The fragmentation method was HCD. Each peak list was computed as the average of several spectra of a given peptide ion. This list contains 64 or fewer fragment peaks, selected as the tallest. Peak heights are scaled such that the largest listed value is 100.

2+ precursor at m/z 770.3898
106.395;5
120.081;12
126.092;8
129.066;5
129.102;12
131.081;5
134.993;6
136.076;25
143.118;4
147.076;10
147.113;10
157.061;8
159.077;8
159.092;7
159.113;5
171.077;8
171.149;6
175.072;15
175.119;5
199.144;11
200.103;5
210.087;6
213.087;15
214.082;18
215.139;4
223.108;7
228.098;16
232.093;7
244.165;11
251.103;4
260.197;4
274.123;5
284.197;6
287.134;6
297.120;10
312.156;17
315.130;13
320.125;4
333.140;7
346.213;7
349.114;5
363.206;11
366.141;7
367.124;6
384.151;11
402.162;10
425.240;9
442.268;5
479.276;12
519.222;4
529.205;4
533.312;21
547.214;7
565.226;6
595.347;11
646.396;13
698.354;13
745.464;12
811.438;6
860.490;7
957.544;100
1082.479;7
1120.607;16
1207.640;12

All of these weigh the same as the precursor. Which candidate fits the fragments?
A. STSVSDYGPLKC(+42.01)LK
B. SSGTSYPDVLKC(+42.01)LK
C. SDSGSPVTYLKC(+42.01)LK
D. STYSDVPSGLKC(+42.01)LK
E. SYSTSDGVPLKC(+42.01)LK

Option B.

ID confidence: 99%
Peak assignments:
129.102	y1-18
131.081	internal GT-28
136.076	immonium Y
147.076	a2
147.113	y1
157.061	b2-18
159.077	internal GT
175.072	b2
213.087	internal PD
214.082	b3-18
223.108	internal SY-28
232.093	b3
251.103	internal SY
260.197	y2
274.123	internal KC(+42.01)
312.156	internal PDV
315.130	b4-18
333.140	b4
402.162	b5-18
425.240	internal PDVL
479.276	y8^2
533.312	y4
565.226	b6-18
646.396	y5
698.354	internal PDVLKC(+42.01)
745.464	y6
860.490	y7
957.544	y8
1120.607	y9
1207.640	y10